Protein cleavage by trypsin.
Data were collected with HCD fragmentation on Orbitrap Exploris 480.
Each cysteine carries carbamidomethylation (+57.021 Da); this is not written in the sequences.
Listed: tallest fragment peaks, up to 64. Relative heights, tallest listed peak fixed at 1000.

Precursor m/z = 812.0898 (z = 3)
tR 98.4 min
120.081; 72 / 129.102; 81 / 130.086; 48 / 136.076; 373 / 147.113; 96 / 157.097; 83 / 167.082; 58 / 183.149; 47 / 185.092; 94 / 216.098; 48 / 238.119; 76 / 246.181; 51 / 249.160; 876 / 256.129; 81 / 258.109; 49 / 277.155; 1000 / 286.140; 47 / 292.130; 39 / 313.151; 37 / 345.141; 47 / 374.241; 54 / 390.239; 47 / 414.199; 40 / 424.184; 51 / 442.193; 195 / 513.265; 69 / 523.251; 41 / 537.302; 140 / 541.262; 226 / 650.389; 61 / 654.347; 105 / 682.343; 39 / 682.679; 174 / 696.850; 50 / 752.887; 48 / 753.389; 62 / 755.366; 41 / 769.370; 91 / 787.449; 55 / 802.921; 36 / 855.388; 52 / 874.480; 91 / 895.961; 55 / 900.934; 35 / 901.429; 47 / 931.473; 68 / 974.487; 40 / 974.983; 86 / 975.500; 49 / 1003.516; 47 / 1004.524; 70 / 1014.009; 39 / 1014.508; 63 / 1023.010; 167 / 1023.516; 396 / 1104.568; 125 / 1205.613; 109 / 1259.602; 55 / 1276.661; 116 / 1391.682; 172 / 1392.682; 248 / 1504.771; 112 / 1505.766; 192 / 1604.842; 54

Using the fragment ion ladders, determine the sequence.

The precursor sits at m/z 812.0898 with charge 3+, so the neutral mass is 2433.248 Da.

From a start of water plus a proton (19.018), the y ions read from the C-terminal end:
y1 147.113: +128.095 = K
y2 246.181: +99.068 = V
y3 374.241: +128.060 = Q
y4 537.302: +163.061 = Y
y5 650.389: +113.087 = L/I
y6 787.449: +137.060 = H
y7 874.480: +87.031 = S
y8 1003.516: +129.036 = E
y9 1104.568: +101.052 = T
y10 1205.613: +101.045 = T
y11 1276.661: +71.048 = A
y12 1391.682: +115.021 = D
y13 1504.771: +113.089 = L/I
From: last y ion; to: whole peptide (MH+); difference: 929.48 = a gap of unknown composition

b series (read from the N-terminus; start 1.007, a proton):
b2 277.155: +276.148 = a gap that may be L/I + Y (this step gives no order)
b3 390.239: +113.084 = L/I

Across the two ladders, b 390.239 to the complement of y 1504.771: 540.25 = a gap of unknown composition

From these steps alone: {276.148}L{540.25}LDATTESHLYQVK. Any L could be I.

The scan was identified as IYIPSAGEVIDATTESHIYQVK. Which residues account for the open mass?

276.148 = IY (calculated 276.147)
540.25 = PSAGEV (calculated 540.254)
Calculated mass 2433.243 Da; observed 2433.248 Da.

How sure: 99%
Fragment annotation:
  147.113 y1+
  246.181 y2+
  374.241 y3+
  537.302 y4+
  650.389 y5+
  787.449 y6+
  874.480 y7+
  1003.516 y8+
  1104.568 y9+
  1205.613 y10+
  1276.661 y11+
  1391.682 y12+
  1504.771 y13+
  752.887 y13++
  974.487 y18++
  1023.010 y19++
  682.343 y19+++
  277.155 b2+
  390.239 b3+
  129.102 y1-H2O+
  130.086 y1-NH3+
  1014.009 y19-H2O++
  1014.508 y19-NH3++
  249.160 a2+
  157.097 internal-PS-CO
  167.082 internal-PS-H2O
  185.092 internal-PS
  216.098 internal-SAG
  238.119 internal-PSA-H2O
  256.129 internal-PSA
  258.109 internal-AGE
  286.140 internal-GEV
  292.130 internal-YQ
  313.151 internal-PSAG
  345.141 internal-SAGE
  442.193 internal-PSAGE
  541.262 internal-PSAGEV
  136.076 immonium Y
  753.389 y13++ 13C
  974.983 y18++ 13C
  1023.516 y19++ 13C
  1392.682 y12+ 13C
  1505.766 y13+ 13C